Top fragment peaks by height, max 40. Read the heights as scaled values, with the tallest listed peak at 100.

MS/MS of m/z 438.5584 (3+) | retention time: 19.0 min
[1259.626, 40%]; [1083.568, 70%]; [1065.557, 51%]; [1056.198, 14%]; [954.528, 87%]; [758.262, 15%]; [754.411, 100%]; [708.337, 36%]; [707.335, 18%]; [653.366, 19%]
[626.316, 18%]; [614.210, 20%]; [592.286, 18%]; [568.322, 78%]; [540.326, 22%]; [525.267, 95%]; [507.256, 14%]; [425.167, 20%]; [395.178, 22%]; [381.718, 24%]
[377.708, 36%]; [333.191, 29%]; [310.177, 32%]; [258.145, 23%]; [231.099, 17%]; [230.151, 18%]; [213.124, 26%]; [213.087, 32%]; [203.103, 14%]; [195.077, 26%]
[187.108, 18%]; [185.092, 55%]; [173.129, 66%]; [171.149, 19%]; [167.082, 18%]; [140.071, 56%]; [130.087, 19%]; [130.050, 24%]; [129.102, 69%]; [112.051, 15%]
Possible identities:
  ETETVTKSYQK, probability 99%
Modified residues: none
Precursor error: +1.8 ppm
Share of listed intensity explained: 48%
Cleavages seen: 5 of 10
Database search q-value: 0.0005
Protein: Caldesmon (CALD1, Q05682)
Taxon: Homo sapiens
Measured neutral mass: 1312.653 Da
Order taken from the database: E1-T2, T4-V5, S8-K11
Assignments: 129.102 [y1-H2O], 130.087 [y1-NH3], 203.103 [a2], 213.087 [b2-H2O], 230.151 [int(TK)], 231.099 [b2], 258.145 [y2-NH3], 377.708 [y6²⁺], 507.256 [y4-H2O], 525.267 [y4], 653.366 [y5], 754.411 [y6], 954.528 [y8], 1065.557 [y9-H2O], 1083.568 [y9]

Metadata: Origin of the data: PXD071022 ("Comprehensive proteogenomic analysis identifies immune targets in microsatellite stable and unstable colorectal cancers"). Sample: Homo sapiens. Sample conditions: material: primary tumor tissue (large intestine); clinical group: mucinous adenocarcinoma; extract: HLA class I peptides (W6/32 immunoprecipitation). Which protease was used? None; the peptides were measured undigested. Measured on Orbitrap Ascend.